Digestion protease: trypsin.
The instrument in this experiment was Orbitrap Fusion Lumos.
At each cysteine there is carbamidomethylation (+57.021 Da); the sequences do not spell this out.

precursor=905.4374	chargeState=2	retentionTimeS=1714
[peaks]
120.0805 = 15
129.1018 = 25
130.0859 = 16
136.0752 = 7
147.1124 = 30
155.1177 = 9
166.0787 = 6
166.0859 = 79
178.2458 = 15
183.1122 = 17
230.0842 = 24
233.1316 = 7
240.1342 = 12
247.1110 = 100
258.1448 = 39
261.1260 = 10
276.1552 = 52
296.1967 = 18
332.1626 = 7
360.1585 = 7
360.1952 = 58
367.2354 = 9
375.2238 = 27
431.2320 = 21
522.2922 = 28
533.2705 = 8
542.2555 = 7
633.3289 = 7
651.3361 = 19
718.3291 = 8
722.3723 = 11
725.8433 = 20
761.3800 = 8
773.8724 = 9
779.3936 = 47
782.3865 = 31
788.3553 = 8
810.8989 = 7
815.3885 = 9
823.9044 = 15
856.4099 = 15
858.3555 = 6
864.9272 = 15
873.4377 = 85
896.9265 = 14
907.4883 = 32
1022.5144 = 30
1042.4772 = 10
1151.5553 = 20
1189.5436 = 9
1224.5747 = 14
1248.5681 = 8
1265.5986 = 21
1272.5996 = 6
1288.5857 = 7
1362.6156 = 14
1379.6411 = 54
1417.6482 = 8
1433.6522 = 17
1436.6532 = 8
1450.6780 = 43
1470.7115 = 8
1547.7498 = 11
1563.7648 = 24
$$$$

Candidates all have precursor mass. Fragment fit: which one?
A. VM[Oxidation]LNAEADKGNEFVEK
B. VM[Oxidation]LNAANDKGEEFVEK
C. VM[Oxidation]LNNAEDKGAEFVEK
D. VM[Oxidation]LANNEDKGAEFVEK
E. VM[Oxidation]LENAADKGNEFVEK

Chosen: D (VM[Oxidation]LANNEDKGAEFVEK).

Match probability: 99%
Marked peaks:
b2+: 247.1110
p-CH4SO++: 873.4377
b3+: 360.1952
y12+: 1379.6411
y2+: 276.1552
y7+: 779.3936
y13+: 1450.6780
y2-H2O+: 258.1448
y8+: 907.4883
y14++: 782.3865
y9+: 1022.5144
y1+: 147.1124
y4+: 522.2922
y3+: 375.2238
y1-H2O+: 129.1018
y14+: 1563.7648
y11+: 1265.5986
b4+: 431.2320
y13++: 725.8433
y10+: 1151.5553
y5+: 651.3361
b3-CH4SO+: 296.1967
b2-CH4SO+: 183.1122
y13-NH3+: 1433.6522
y1-NH3+: 130.0859
immonium F: 120.0805
y12-NH3+: 1362.6156
p-NH3++: 896.9265
y6+: 722.3723
internal-M[Oxidation]L: 261.1260
b4-CH4SO+: 367.2354
y14-NH3++: 773.8724
y11-NH3+: 1248.5681
y7-H2O+: 761.3800
b13++: 718.3291
b13-H2O+: 1417.6482
b7+: 788.3553
b12+: 1288.5857
internal-M[Oxidation]L-CO: 233.1316
internal-M[Oxidation]LA: 332.1626
y5-H2O+: 633.3289